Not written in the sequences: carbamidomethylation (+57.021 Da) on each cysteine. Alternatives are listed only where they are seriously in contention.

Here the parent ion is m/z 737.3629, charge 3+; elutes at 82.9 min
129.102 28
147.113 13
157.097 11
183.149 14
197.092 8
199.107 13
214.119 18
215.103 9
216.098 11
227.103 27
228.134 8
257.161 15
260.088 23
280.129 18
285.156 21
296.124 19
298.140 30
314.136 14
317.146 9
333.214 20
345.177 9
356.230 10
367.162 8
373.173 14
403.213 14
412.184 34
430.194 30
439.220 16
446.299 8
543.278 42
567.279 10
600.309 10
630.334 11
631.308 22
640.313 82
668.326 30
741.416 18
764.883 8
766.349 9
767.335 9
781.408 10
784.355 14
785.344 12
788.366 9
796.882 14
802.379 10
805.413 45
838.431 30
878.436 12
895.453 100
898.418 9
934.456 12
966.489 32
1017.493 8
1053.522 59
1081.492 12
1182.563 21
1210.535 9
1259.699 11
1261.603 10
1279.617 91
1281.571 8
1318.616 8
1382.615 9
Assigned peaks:
147.113,y1 +K
333.214,y3 +SV
446.299,y4 +I
805.413,y7 +PM[Oxidation]D
403.213,y7²⁺
934.456,y8 +E
1081.492,y9 +M[Oxidation]
1210.535,y10 +E
1281.571,y11 +A
1382.615,y12 +T
796.882,y14²⁺ +PI
157.097,b2 +GV
214.119,b3 +G
285.156,b4 +A
741.416,y7-CH4SO
1017.493,y9-CH4SO
1318.616,y12-CH4SO
764.883,y14-CH4SO²⁺
788.366,y14-NH3²⁺
600.309,b7-H2O
129.102,a2
257.161,a4
228.134,VGA internal
Proposed sequence: GVGAVFSPITAEM[Oxidation]EPM[Oxidation]DISVK
Reliability: 99%
Mods: oxidation on M13 and oxidation on M16
Cleavages seen: 13 of 20
Protein match: Uncharacterized protein (KIW84_046320, A0A9D4XL04)
Organism: Pisum sativum
Residues whose order the peaks leave open: G1-V2, V5-S7, P8-I9, P15-D17, S19-V20

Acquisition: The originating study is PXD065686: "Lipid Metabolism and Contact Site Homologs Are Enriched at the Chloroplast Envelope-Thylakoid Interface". The sample is from Lathyrus oleraceus. Sample details: material: chloroplast membrane fraction; extract: sucrose gradient membrane fraction, in-gel tryptic digest. Digestion protease: trypsin. The mass spectrometer used for acquisition was Orbitrap Eclipse.